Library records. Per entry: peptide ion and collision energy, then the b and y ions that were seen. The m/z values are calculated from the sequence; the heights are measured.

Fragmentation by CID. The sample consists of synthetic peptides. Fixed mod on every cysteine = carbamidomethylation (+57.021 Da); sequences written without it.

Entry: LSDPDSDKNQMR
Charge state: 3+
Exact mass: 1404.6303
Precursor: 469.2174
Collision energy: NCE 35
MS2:
175.119/1% y1
201.123/11% b2
217.613/1% y3^2
274.634/1% y4^2
306.159/1% y2
316.150/5% b3
338.682/2% y5^2
396.195/1% y6^2
413.203/1% b4
429.696/1% b8^2
434.218/2% y3
439.711/11% y7^2
486.717/1% b9^2
497.225/3% y8^2
528.230/2% b5
545.751/100% y9^2
548.261/2% y4
550.746/1% b10^2
603.264/86% y10^2
615.262/1% b6
616.267/1% b11^2
646.780/63% y11^2
676.356/1% y5
730.289/1% b7
791.383/1% y6
858.384/1% b8
878.415/1% y7
993.442/1% y8
$$$$

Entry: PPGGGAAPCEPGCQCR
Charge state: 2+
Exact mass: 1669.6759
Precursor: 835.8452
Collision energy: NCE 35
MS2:
252.134/1% b3
309.156/1% b4
335.150/1% y2
366.177/3% b5
437.214/8% b6
463.208/2% y3
508.251/22% b7
533.697/1% y8^2
582.223/7% y9^2
605.304/1% b8
617.742/3% y10^2
623.239/2% y4
653.260/1% y11^2
680.260/3% y5
738.792/1% y14^2
765.335/4% b9
777.313/69% y6
787.319/28% y15^2
894.377/28% b10
906.356/6% y7
991.430/1% b11
1048.452/1% b12
1066.386/4% y8
1163.439/100% y9
1208.482/1% b13
1234.476/18% y10
1305.513/2% y11
1336.541/1% b14
1362.535/2% y12
1419.556/2% y13
1476.578/6% y14
1496.572/1% b15
1573.630/2% y15
$$$$

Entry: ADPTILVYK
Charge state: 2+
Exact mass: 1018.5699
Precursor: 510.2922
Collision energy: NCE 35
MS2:
147.113/1% y1
187.071/3% b2
284.124/1% b3
310.176/1% y2
318.210/1% y5^2
385.172/1% b4
409.245/1% y3
417.260/100% y7^2
474.774/1% y8^2
498.256/1% b5
522.329/1% y4
611.340/1% b6
635.413/1% y5
710.408/1% b7
736.460/1% y6
833.513/13% y7
873.472/1% b8
948.540/1% y8
$$$$

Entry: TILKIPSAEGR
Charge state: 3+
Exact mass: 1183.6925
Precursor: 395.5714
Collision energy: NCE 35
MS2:
175.119/1% y1
181.095/1% y3^2
215.139/13% b2
232.140/1% y2
260.130/1% y5^2
285.205/1% b5^2
308.656/2% y6^2
328.223/1% b3
333.731/1% b6^2
361.183/1% y3
365.198/1% y7^2
377.247/1% b7^2
412.766/1% b8^2
429.246/3% y8^2
432.220/1% y4
456.318/1% b4
477.287/16% b9^2
485.788/100% y9^2
505.798/1% b10^2
519.252/1% y5
542.330/1% y10^2
569.402/1% b5
616.305/3% y6
729.389/2% y7
753.487/1% b7
824.524/1% b8
857.484/1% y8
$$$$

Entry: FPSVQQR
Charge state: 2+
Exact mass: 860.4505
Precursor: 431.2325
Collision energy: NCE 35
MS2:
175.119/2% y1
245.128/14% b2
303.178/4% y2
309.172/2% y5^2
332.160/2% b3
357.698/100% y6^2
530.305/7% y4
559.287/1% b5
617.337/47% y5
687.346/1% b6
714.389/7% y6
$$$$

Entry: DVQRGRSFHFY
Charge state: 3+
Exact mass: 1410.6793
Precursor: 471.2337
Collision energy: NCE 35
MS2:
182.081/5% y1
215.103/1% b2
250.135/1% b4^2
307.142/1% y4^2
329.150/19% y2
350.658/1% y5^2
356.696/2% b6^2
400.212/1% b7^2
428.709/1% y6^2
457.219/1% y7^2
466.208/1% y3
473.746/1% b8^2
499.262/2% b4
535.270/1% y8^2
542.276/100% b9^2
556.284/1% b5
599.299/2% y9^2
613.277/1% y4
615.810/18% b10^2
648.833/1% y10^2
700.309/1% y5
712.385/1% b6
799.417/1% b7
856.410/1% y6
913.432/1% y7
946.485/1% b8
$$$$

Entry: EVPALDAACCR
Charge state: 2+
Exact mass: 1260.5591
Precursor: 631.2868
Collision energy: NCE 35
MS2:
229.118/1% b2
326.171/1% b3
335.150/2% y2
376.644/1% y6^2
397.208/3% b4
433.186/1% y7^2
495.180/5% y3
510.292/3% b5
517.231/100% y9^2
566.217/5% y4
625.319/1% b6
637.254/2% y5
696.356/1% b7
752.281/9% y6
767.393/2% b8
865.365/3% y7
927.424/1% b9
936.403/1% y8
1033.455/7% y9
1087.455/1% b10
$$$$

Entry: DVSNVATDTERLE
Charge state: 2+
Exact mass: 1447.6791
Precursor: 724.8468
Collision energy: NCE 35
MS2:
215.103/1% b2
261.145/4% y2
302.135/2% b3
381.685/1% y6^2
416.178/7% b4
417.246/15% y3
432.209/1% y7^2
467.727/1% y8^2
515.246/52% b5
546.288/9% y4
586.283/30% b6
647.336/14% y5
667.333/1% y12^2
687.331/7% b7
762.363/24% y6
802.358/5% b8
863.411/47% y7
903.405/5% b9
934.448/100% y8
1032.448/6% b10
1033.516/13% y9
1147.559/5% y10
1188.549/26% b11
1234.591/7% y11
1301.633/7% b12
1333.659/1% y12
$$$$

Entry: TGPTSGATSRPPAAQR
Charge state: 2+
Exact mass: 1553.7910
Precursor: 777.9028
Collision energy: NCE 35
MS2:
256.129/1% b3
303.178/3% y2
357.177/1% b4
374.215/3% y3
441.749/1% y8^2
444.209/1% b5
445.252/1% y4
492.273/2% y9^2
501.230/1% b6
507.254/1% b11^2
527.791/2% y10^2
542.305/5% y5
556.302/3% y11^2
572.267/1% b7
591.299/2% b13^2
599.818/5% y12^2
626.818/1% b14^2
639.357/100% y6
650.342/2% y13^2
673.315/3% b8
690.847/11% b15^2
698.868/6% y14^2
727.379/7% y15^2
760.347/17% b9
795.458/1% y7
882.490/2% y8
916.448/60% b10
983.538/1% y9
1013.501/1% b11
1054.575/1% y10
1110.554/1% b12
1111.597/2% y11
1181.591/14% b13
1198.629/2% y12
1252.628/7% b14
1299.676/1% y13
1380.687/21% b15
$$$$

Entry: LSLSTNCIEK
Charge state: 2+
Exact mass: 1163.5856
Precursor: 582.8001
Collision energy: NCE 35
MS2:
201.123/13% b2
276.155/6% y2
314.207/4% b3
382.684/1% y6^2
389.239/4% y3
401.239/9% b4
426.200/1% y7^2
482.742/73% y8^2
502.287/2% b5
526.258/13% y9^2
549.270/8% y4
616.330/2% b6
663.313/28% y5
764.361/45% y6
776.361/1% b7
851.393/100% y7
889.445/3% b8
964.477/49% y8
1018.487/8% b9
1051.509/13% y9
$$$$

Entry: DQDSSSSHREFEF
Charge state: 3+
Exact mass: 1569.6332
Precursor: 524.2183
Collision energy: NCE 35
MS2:
166.086/3% y1
244.093/8% b2
295.129/1% y2
359.120/2% b3
364.174/1% y5^2
442.197/1% y3
446.152/1% b4
476.220/1% y7^2
500.708/3% b9^2
519.736/1% y8^2
563.252/5% y9^2
565.229/1% b10^2
571.240/1% y4
606.768/18% y10^2
638.763/2% b11^2
664.281/100% y11^2
703.284/14% b12^2
707.248/1% b7
727.341/1% y5
728.310/1% y12^2
844.307/1% b8
864.400/1% y6
951.432/1% y7
1000.408/1% b9
1038.464/1% y8
1129.450/1% b10
$$$$